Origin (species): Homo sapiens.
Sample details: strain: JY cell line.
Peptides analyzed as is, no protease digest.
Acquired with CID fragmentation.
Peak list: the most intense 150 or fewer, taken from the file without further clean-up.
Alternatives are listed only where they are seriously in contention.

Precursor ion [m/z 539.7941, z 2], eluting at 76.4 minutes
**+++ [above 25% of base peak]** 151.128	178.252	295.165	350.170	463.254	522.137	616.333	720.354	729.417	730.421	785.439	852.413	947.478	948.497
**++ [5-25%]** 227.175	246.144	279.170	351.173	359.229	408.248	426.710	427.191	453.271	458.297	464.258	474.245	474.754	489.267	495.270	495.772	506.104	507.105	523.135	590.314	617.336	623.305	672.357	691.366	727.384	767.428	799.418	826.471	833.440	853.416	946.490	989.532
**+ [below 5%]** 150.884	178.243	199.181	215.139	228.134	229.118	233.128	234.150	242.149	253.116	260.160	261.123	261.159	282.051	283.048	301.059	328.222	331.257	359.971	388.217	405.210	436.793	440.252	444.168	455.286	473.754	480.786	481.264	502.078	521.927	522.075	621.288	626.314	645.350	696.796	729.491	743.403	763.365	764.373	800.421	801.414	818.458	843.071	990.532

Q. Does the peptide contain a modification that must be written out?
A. None.

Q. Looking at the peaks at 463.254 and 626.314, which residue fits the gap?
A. With a residue mass of 163.063, tyrosine (Y) matches the gap of 163.060.

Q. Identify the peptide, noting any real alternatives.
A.
#1 LLPEYLPYA (confidence 0.99)

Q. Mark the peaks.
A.
- a2, 199.181
- b2, 227.175
- y2, 253.116
- y3, 350.170
- y3 M+1, 351.173
- b4, 453.271
- y4, 463.254
- y4 M+1, 464.258
- b5, 616.333
- b5 M+1, 617.336
- y5, 626.314
- b6, 729.417
- b6 M+1, 730.421
- int PEYLPY, 763.365
- int PEYLPY M+1, 764.373
- b7, 826.471
- y7, 852.413
- y7 M+1, 853.416
- y8-H2O, 947.478
- b8, 989.532
- b8 M+1, 990.532

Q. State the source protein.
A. Activating molecule in BECN1-regulated autophagy protein 1 (AMBRA1, Q9C0C7), residues 810 to 818.

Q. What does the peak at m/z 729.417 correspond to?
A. It is b6 at m/z 729.417: the first 6 residues (LLPEYL), charge 1+.

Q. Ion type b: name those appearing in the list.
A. b2, b4, b5, b6, b7 and b8.

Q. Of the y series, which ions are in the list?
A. y2, y3, y4, y5 and y7.